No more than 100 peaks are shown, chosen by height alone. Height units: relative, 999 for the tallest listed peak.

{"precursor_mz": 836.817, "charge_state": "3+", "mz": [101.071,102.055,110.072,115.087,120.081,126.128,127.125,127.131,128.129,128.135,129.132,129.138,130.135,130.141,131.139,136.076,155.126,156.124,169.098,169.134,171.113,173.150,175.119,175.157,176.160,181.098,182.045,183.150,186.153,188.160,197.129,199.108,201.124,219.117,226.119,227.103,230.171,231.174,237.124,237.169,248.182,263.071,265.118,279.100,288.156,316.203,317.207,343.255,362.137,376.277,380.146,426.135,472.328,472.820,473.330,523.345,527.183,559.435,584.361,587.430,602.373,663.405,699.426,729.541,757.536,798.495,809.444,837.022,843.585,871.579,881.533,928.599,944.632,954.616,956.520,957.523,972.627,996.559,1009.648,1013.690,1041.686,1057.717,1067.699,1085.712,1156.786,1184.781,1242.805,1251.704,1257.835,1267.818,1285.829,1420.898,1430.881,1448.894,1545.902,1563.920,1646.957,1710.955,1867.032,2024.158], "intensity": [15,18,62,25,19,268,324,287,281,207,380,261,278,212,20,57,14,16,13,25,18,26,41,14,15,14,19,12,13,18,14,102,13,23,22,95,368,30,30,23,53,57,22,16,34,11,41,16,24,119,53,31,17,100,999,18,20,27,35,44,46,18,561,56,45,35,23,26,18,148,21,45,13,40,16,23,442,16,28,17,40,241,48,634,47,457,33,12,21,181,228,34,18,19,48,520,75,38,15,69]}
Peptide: [TMT6plex]-K[TMT6plex]GINTLVTYDM[Oxidation]VPEPK[TMT6plex]
Estimated confidence: very high
Not ruled out: none
Calculated mass: 2507.4278 Da | Backbone bonds with an ion: 14 of 15 | Source protein: Cytochrome c oxidase subunit 5A, mitochondrial (COX5A, P20674) | Protein positions: 72-87 | Order not shown by the fragments: G2-I3
Assignments:
376.28,y(1) +K[TMT6plex]
473.33,y(2) +P
237.17,y(2)^2
602.37,y(3) +E
699.43,y(4) +P
798.50,y(5) +V
587.43,b(1) +[TMT6plex]-K[TMT6plex]
757.54,b(3) +GI
871.58,b(4) +N
972.63,b(5) +T
1085.71,b(6) +L
1184.78,b(7) +V
1285.83,b(8) +T
1448.89,b(9) +Y
1563.92,b(10) +D
1710.96,b(11) +M[Oxidation]
584.36,y(3)-18
881.53,y(6)-64
996.56,y(7)-64
954.62,b(5)-18
1067.70,b(6)-18
1267.82,b(8)-18
1430.88,b(9)-18
1545.90,b(10)-18
1646.96,b(11)-64
559.44,a(1)
729.54,a(3)
843.59,a(4)
944.63,a(5)
1057.72,a(6)
1156.79,a(7)
1257.84,a(8)
1420.90,a(9)
169.13,int(VP-28)
171.11,int(GI)
197.13,int(VP)
199.11,int(PE-28)
201.12,int(VT)
227.10,int(PE)
237.12,int(TY-28)
263.07,int(DM[Oxidation])
265.12,int(TY)
279.10,int(YD)
362.14,int(DM[Oxidation]V)
380.15,int(TYD)
426.14,int(YDM[Oxidation])
527.18,int(TYDM[Oxidation])
102.06,E immonium
136.08,Y immonium
230.17,whole tag
126.13,reporter
127.13,reporter
127.13,reporter
128.13,reporter
128.14,reporter
129.13,reporter
129.14,reporter
130.14,reporter
130.14,reporter
131.14,reporter
231.17,whole tag+i

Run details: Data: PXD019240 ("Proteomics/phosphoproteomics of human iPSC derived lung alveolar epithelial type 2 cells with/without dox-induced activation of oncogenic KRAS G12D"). Source organism: Homo sapiens. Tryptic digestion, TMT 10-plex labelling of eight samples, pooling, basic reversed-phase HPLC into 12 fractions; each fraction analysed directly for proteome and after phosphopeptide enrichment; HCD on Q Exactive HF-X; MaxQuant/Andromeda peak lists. Proteolysis: trypsin. Measured on Q Exactive HF-X. The peak lists were processed by MaxQuant, which moves fragments of known charge to their 1+ m/z.